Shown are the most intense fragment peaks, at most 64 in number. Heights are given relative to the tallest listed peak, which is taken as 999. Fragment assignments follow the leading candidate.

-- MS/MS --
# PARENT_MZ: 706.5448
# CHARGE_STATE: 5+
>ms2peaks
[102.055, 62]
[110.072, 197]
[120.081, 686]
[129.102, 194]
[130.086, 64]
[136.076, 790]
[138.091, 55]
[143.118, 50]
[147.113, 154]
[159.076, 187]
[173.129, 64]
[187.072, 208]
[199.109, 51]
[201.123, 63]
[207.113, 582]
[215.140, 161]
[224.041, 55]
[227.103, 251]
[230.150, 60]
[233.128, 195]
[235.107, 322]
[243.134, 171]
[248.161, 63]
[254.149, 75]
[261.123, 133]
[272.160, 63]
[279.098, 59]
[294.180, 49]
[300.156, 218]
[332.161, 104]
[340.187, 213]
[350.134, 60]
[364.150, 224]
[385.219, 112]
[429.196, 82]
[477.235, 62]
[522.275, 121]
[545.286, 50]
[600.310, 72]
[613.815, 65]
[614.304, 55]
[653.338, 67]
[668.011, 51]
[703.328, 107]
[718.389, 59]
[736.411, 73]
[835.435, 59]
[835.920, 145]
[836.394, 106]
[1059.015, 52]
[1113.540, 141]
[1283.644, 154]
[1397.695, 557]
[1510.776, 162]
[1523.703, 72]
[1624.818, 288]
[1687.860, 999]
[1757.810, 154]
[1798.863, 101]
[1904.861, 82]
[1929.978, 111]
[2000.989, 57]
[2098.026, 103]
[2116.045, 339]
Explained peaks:
y1 +K: 147.11
y2 +F: 294.18
y4 +HN: 545.29
y13: 1523.70
y15 +SF: 1757.81
y16 +F: 1904.86
b11: 1113.54
b12^2 +L: 613.82
b13 +G: 1283.64
b14 +N: 1397.70
b15 +L: 1510.78
b16 +N: 1624.82
y1-H2O: 129.10
y1-NH3: 130.09
int DSF: 350.13
immonium H: 110.07
immonium F: 120.08
immonium Y: 136.08
ID: RLSGGGAVYHDLGNLNFSFITKDDGDSFHNFK [0.90]
Formula: C158H230N44O49; Explained intensity: 37%; Cleavages seen: 11 of 31; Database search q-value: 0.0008; Protein: Lipoate-protein ligase LplJ (lplJ, O07608); Neutral mass: 3527.688 Da; Order not fixed by the main ion series: R1-D11, S18-F19, I20-F28, H29-N30

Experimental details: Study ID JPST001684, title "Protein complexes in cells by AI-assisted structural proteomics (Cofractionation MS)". organism=Bacillus subtilis subsp. subtilis str. 168. Sample conditions: strain: 168. Protein digestion was performed with trypsin. The instrument was Q Exactive.